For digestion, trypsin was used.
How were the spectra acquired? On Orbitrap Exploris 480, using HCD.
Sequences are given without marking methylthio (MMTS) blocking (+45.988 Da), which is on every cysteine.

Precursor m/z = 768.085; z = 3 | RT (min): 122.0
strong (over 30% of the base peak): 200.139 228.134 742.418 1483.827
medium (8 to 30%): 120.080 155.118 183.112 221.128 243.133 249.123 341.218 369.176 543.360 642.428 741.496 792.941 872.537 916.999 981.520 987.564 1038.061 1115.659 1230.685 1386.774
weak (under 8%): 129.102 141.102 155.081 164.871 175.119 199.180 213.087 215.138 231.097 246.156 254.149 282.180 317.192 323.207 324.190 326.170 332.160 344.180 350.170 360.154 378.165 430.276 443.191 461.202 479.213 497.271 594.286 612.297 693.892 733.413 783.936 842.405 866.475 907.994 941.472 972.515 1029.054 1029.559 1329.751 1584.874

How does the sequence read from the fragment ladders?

Charge 3+ and m/z 768.085 put the neutral mass of the precursor at 2301.233 Da.

y-ion series, C-terminus onward, starting at 19.018 (water plus a proton):
y1 175.119: +156.101 = R
y2 246.156: +71.037 = A
y3 317.192: +71.036 = A
y4 430.276: +113.084 = L/I
y5 543.360: +113.084 = L/I
y6 642.428: +99.068 = V
y7 741.496: +99.068 = V
y8 872.537: +131.041 = M
y9 987.564: +115.027 = D
y10 1115.659: +128.095 = K
y11 1230.685: +115.026 = D
y12 1329.751: +99.066 = V
y13 1386.774: +57.023 = G
y14 1483.827: +97.053 = P
y15 1584.874: +101.047 = T
Remaining mass between the last y ion and MH+: 717.37 = a gap, not read here

Take a proton (1.007) as the start and read the b series from the N-terminus:
b2 228.134: +227.127 = a mass that would fit A + R, or L/I + N, or Q + V
b3 341.218: +113.084 = L/I

Between the cleavages of b 341.218 and y 1584.874, by the precursor mass: 377.16 = a gap, not read here

Together the steps give (227.127 Da)L(377.16 Da)TPGVDKDMVVLLAAR, with each open stretch written as its mass. Each L may be isoleucine.

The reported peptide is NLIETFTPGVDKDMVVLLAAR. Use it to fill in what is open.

227.127 Da is NL, whose residues add up to 227.127.
377.16 Da is ETF, whose residues add up to 377.159.
Whole peptide: calculated 2301.240 Da, measured 2301.233.

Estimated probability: 0.99
Explained peaks:
| m/z | ion |
|---|---|
| 200.14 | a2 |
| 742.42 | y14^2+ |
| 1483.83 | y14 |
| 228.13 | b2 |
| 341.22 | b3 |
| 1230.69 | y11 |
| 792.94 | y15^2+ |
| 987.56 | y9 |
| 981.52 | y18^2+ |
| 642.43 | y6 |
| 872.54 | y8 |
| 1115.66 | y10 |
| 917.00 | y17^2+ |
| 543.36 | y5 |
| 369.18 | internal PGVD |
| 1038.06 | y19^2+ |
| 249.12 | internal TF |
| 1386.77 | y13 |
| 120.08 | immonium F |
| 221.13 | internal TF-28 |
| 243.13 | internal IE |
| 741.50 | y7 |
| 972.52 | y18-18^2+ |
| 430.28 | y4 |
| 360.15 | internal ETF-18 |
| 317.19 | y3 |
| 344.18 | internal IET |
| 175.12 | y1 |
| 1584.87 | y15 |
| 155.08 | internal PG |
| 215.14 | internal IE-28 |
| 497.27 | internal PGVDK |
| 866.48 | y16^2+ |
| 213.09 | internal ET-18 |
| 693.89 | y13^2+ |
| 350.17 | internal TFT |
| 231.10 | internal ET |
| 326.17 | internal IET-18 |
| 254.15 | internal PGV |
| 1329.75 | y12 |
| 479.21 | internal ETFT |
| 1029.56 | b19^2+ isotope |
| 783.94 | y15-18^2+ |
| 907.99 | y17-18^2+ |
| 378.17 | internal ETF |
| 332.16 | internal TFT-18 |
| 612.30 | internal PGVDKD |
| 324.19 | b3-17 |
| 733.41 | y14-18^2+ |
| 246.16 | y2 |
| 323.21 | b3-18 |
| 1029.05 | b19^2+ |